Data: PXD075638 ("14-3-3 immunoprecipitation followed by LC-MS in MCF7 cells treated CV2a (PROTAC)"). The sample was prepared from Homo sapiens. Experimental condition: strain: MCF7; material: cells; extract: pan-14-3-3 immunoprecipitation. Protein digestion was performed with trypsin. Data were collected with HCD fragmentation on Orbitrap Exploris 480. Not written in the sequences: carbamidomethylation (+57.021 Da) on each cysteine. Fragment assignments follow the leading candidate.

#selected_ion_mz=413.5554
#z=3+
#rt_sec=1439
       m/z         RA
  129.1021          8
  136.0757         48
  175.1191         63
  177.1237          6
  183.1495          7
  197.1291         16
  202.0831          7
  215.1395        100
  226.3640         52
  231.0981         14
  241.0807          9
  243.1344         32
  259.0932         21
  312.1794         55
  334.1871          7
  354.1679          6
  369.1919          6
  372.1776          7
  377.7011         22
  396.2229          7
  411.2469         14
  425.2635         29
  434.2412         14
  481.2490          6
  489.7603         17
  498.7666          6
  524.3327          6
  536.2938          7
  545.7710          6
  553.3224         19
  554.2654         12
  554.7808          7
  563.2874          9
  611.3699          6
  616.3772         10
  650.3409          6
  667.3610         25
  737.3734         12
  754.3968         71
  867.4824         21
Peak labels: 175.1191: y1+; 202.0831: int. SN; 215.1395: a2+; 231.0981: int. EE-CO; 241.0807: int. EE-H2O; 243.1344: b2+; 259.0932: int. EE; 312.1794: y2+; 334.1871: y5++; 354.1679: b3-H2O+; 369.1919: y6-NH3++; 372.1776: b3+; 377.7011: y6++; 425.2635: y3+; 434.2412: y7++; 489.7603: y8-H2O++; 498.7666: y8++; 536.2938: y4-NH3+; 553.3224: y4+; 563.2874: y9++; 650.3409: y5-NH3+; 667.3610: y5+; 737.3734: y6-NH3+; 754.3968: y6+; 867.4824: y7+
Suggested sequence: LEELSNQLHR (confidence 0.99)
Modifications: none
Chemical formula: C52H87N17O18
Precursor mass error: +2.3 ppm
Bond coverage: 9 of 9
Organism: Homo sapiens
Precursor neutral mass: 1237.644 Da
Stretches of unproven order: none